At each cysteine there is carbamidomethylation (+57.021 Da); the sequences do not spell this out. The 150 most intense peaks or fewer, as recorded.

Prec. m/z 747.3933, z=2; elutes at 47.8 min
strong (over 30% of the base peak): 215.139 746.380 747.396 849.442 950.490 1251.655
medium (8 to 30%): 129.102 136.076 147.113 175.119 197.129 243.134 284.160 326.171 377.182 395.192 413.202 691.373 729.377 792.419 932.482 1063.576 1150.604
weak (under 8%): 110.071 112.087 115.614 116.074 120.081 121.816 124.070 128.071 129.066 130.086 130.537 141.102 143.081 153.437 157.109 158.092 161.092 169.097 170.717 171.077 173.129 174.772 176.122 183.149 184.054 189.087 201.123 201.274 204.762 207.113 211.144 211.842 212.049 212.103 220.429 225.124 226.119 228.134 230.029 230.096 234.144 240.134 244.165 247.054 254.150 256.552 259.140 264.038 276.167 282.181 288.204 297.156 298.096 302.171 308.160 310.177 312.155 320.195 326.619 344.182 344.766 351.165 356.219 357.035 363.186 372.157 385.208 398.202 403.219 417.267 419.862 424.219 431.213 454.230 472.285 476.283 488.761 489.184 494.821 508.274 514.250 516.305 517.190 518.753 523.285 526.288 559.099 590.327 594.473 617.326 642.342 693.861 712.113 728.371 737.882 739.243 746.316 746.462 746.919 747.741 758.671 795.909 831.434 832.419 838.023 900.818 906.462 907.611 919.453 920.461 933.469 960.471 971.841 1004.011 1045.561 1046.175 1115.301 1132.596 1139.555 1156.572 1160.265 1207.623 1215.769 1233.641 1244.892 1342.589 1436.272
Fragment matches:
y1 175.119
y2 276.167
y4 476.283
y5 590.327
y6 691.373
y7 792.419
y8 849.442
y9 950.490
y10 1063.576
y11 1150.604
y12 1251.655
b2 243.134
b3 344.182
b4 431.213
y1-H2O 157.109
y1-NH3 158.092
y2-NH3 259.140
y8-H2O 831.434
y8-NH3 832.419
y9-H2O 932.482
y9-NH3 933.469
y10-H2O 1045.561
y10-H2O(2+) 523.285
y11-H2O 1132.596
y12-H2O 1233.641
y12-H2O(2+) 617.326
b2-H2O 225.124
b3-H2O 326.171
b4-H2O 413.202
b5-H2O 526.288
a2 215.139
a4 403.219
parent(2+) 747.396
int(TS-CO) 161.092
int(TS-H2O) 171.077
int(SL-CO) 173.129
int(TS) 189.087
int(SL) 201.123
int(ITS-H2O) 284.160
int(ITS) 302.171
immonium R-NH3 112.087
y1 M+1 176.122
Best match: EITSLTGTTNSITR, 99%
Chemical formula: C61H108N18O25
Calculated monoisotopic mass: 1492.7733 Da
Intensity explained: 58%
Protein match: Calcium-binding and spermatid-specific protein 1 (CABS1, Q96KC9)
Location: 95-108
Organism: Homo sapiens

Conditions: The sample material stems from Homo sapiens. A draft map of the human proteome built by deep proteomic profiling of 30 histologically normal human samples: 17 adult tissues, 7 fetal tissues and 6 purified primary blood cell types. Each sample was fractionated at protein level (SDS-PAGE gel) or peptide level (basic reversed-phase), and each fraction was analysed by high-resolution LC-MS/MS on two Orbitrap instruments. Sample conditions: clinical group: histologically normal; time: adult; material: ovary; extract: SDS-PAGE gel protein fractionation; method: gel fractionation, LTQ Orbitrap Elite; fraction: 23. Proteolysis: trypsin. Ion dissociation was performed by HCD.